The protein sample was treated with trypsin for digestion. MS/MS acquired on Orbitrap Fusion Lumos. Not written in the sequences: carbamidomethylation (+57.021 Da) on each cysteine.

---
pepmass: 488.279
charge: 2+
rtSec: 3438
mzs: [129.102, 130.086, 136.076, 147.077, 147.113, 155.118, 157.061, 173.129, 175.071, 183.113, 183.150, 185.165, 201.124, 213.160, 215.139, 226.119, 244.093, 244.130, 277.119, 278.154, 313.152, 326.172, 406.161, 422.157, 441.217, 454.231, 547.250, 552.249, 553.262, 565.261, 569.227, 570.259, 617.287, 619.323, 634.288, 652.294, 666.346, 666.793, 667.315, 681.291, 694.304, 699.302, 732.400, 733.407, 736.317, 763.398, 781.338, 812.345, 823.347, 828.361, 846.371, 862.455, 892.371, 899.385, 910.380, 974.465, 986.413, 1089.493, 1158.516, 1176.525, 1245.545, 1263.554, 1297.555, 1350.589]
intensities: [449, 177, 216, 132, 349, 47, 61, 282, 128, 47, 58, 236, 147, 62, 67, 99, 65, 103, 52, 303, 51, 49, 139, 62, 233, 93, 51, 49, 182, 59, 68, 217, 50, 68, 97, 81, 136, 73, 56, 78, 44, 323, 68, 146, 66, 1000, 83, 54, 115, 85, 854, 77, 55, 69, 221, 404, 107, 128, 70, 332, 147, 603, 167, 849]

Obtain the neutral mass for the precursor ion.
The neutral mass is 974.543 Da, from (m/z − 1.00728) × 2.

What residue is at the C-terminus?
K, that is, lysine.

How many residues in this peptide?
8 amino acid residues.

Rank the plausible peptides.
IVPLDQYK (very strong, 99%)

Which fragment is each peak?
y1-H2O 129.102, y1-NH3 130.086, Y immonium 136.076, y1 147.113, a2 185.165, b2 213.160, int. PLD 326.172, int. PLDQ 454.231, y4 553.262, y5 666.346, y6 763.398